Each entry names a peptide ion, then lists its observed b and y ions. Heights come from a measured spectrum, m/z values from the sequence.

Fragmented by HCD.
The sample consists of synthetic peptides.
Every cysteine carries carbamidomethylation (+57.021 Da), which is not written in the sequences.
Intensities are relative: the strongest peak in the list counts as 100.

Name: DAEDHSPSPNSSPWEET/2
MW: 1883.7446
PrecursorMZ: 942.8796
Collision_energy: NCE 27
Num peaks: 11
655.232 34 b(6)
661.268 100 b(13)++
661.283 100 y(5)
748.315 14 y(6)
839.317 37 b(8)
883.350 24 b(16)++
1046.443 22 y(9)
1050.412 25 b(10)
1137.444 20 b(11)
1224.476 57 b(12)
1507.608 15 b(14)

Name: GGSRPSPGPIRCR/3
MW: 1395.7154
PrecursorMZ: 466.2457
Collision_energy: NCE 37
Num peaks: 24
115.050 5 b(2)
175.119 14 y(1)
202.082 2 b(3)
228.122 2 b(5)++
271.638 6 b(6)++
320.164 3 b(7)++
335.150 8 y(2)
348.675 6 b(8)++
351.197 5 y(5)++
358.183 16 b(4)
379.708 3 y(6)++
397.201 4 b(9)++
428.235 35 y(7)++
455.236 4 b(5)
471.751 19 y(8)++
491.251 2 y(3)
520.277 100 y(9)++
531.794 3 b(11)++
542.268 30 b(6)
611.809 3 b(12)++
639.321 2 b(7)
696.342 37 b(8)
701.388 2 y(5)
855.462 3 y(7)

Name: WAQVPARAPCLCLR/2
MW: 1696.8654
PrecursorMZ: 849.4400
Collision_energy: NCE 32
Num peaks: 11
175.119 68 y(1)
258.124 20 b(2)
386.182 100 b(3)
485.251 22 b(4)
607.318 23 y(10)++
656.852 14 y(11)++
756.400 12 y(13)++
809.442 13 b(7)
818.401 36 y(6)
889.438 22 y(7)
1523.761 15 b(13)

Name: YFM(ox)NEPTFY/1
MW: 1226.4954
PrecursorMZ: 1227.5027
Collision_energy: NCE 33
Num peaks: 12
182.081 5 y(1)
311.139 27 b(2)
329.150 64 y(2)
430.197 12 y(3)
458.174 58 b(3)
527.250 100 y(4)
572.217 25 b(4)
701.260 64 b(5)
770.336 2 y(6)
798.313 2 b(6)
899.360 4 b(7)
1046.429 4 b(8)

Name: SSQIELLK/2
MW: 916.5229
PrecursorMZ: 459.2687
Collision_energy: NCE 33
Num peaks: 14
147.113 86 y(1)
175.071 62 b(2)
260.197 50 y(2)
303.130 11 b(3)
372.237 13 y(6)++
373.281 40 y(3)
415.753 7 y(7)++
416.214 4 b(4)
502.324 56 y(4)
545.257 9 b(5)
615.408 100 y(5)
658.341 6 b(6)
743.466 50 y(6)
830.498 14 y(7)